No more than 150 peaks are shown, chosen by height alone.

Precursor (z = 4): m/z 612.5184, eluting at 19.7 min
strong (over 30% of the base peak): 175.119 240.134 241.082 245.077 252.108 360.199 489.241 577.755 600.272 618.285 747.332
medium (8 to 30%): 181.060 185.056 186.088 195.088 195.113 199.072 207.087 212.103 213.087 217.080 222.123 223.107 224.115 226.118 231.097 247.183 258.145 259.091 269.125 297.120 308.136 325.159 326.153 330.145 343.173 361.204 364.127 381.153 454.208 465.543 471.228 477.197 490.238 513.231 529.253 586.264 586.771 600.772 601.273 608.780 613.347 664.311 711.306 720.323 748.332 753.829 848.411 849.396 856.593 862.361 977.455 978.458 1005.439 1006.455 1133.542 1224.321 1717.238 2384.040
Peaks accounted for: 175.119 y1; 360.199 y3; 489.241 y4; 618.285 y5; 747.332 y6; 862.361 y7; 195.088 b1; 252.108 b2; 381.153 b3; 454.208 b7(2+); 600.272 b9(2+); 664.311 b10(2+); 343.173 y3-NH3; 471.228 y4-H2O; 720.323 b11-NH3(2+); 224.115 a2; 186.088 int GQ; 217.080 int ED-CO; 231.097 int EE-CO; 240.134 int EK-H2O; 241.082 int EE-H2O; 245.077 int ED; 258.145 int EK; 259.091 int EE; 477.197 int PSYE; 529.253 int GEWR; 361.204 y3 M+1; 600.772 b9(2+) M+1; 601.273 b9(2+) M+2; 748.332 y6 M+1
Possible sequences:
- [Carbamidomethyl]-HGEWRPSYEKEEDEEEGQR (more likely than not, 65%)
- H[Carbamidomethyl]GEWRPSYEKEEDEEEGQR (less likely, 20%)
Neutral mass: 2446.044 Da

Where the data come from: The proteins underwent trypsin digestion. Method used for fragmentation: HCD.